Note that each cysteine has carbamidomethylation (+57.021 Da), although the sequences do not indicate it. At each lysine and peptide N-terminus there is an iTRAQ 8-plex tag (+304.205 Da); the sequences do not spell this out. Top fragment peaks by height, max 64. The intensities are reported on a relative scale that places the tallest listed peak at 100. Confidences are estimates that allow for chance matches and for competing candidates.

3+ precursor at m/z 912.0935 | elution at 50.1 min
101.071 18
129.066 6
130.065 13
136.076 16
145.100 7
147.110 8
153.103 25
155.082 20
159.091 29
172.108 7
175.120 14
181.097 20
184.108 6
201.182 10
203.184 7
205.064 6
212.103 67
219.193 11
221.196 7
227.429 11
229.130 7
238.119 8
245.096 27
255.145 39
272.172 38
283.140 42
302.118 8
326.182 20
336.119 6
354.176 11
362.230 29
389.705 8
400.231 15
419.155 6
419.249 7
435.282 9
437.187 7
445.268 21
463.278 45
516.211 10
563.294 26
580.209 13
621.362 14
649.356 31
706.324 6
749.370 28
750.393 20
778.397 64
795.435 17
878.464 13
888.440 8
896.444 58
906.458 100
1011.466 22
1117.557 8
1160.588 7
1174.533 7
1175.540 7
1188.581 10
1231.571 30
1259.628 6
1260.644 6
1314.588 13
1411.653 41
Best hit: GTWEQPGGAAPM(ox)GYDFWYQPR (prob. 0.99)
Modified residues: oxidation on M12; Formula: C119[13C]7H172N31[15N]O35S; Monoisotopic mass: 2733.2589 Da; Precursor mass error: -0.1 ppm; Cleavages seen: 17 of 20; Precursor neutral mass: 2733.259 Da
Assignments: 101.071 immonium Q, 129.066 internal GA, 136.076 immonium Y, 155.082 internal PG, 159.091 immonium W, 175.120 y1, 205.064 internal M(ox)G, 212.103 internal PGG, 245.096 internal PM(ox), 255.145 y2-17, 272.172 y2, 283.140 internal QPG, 302.118 internal PM(ox)G, 336.119 internal GYD, 354.176 internal PGGAA, 362.230 b1, 400.231 y3, 435.282 a2, 445.268 b2-18, 463.278 b2, 563.294 y4, 580.209 internal PM(ox)GYD, 621.362 a3, 649.356 b3, 749.370 y5, 778.397 b4, 878.464 a5, 888.440 b5-18, 896.444 y6, 906.458 b5, 1011.466 y7, 1117.557 b8, 1174.533 y8, 1175.540 y8+i, 1188.581 b9, 1231.571 y9, 1259.628 b10, 1314.588 y10-64

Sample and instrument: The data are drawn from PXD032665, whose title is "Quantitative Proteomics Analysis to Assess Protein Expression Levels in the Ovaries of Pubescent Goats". The sample was taken from Capra hircus. Conditions of this sample: strain: Anhui white goat; material: ovary; itraq mix: prepubertal and pubertal ovaries. The peptides come from proteins digested with trypsin. The instrument used was Q Exactive HF.